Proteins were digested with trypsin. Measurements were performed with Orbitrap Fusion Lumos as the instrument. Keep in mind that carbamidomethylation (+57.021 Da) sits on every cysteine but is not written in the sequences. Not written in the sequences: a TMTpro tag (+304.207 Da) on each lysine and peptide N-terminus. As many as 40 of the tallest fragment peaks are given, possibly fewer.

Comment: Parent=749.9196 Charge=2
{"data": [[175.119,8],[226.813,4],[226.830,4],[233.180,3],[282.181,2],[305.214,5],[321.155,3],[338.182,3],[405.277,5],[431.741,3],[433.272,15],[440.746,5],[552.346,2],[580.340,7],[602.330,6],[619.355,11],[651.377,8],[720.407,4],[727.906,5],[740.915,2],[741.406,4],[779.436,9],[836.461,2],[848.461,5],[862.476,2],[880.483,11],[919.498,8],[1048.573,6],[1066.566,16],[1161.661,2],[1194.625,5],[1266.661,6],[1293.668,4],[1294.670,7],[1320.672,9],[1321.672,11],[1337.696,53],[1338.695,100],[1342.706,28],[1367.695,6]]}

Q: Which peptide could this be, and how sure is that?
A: QFAQTPALYR (99%)

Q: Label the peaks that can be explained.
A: y1 at 175.119 | int(PAL) at 282.181 | tag ion at 305.214 | y2-NH3 at 321.155 | y2 at 338.182 | a1 at 405.277 | b1 at 433.272 | a2 at 552.346 | b2 at 580.340 | y5-NH3 at 602.330 | y5 at 619.355 | b3 at 651.377 | y6 at 720.407 | prec-H2O(2+) at 740.915 | prec-NH3(2+) at 741.406 | b4 at 779.436 | y7 at 848.461 | b5-H2O at 862.476 | b5 at 880.483 | y8 at 919.498 | b7 at 1048.573 | y9 at 1066.566 | b8 at 1161.661

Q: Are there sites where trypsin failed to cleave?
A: None were missed.

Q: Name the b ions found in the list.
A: b1, b2, b3, b4, b5, b7 and b8.

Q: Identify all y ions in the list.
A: y1, y2, y5, y6, y7, y8 and y9.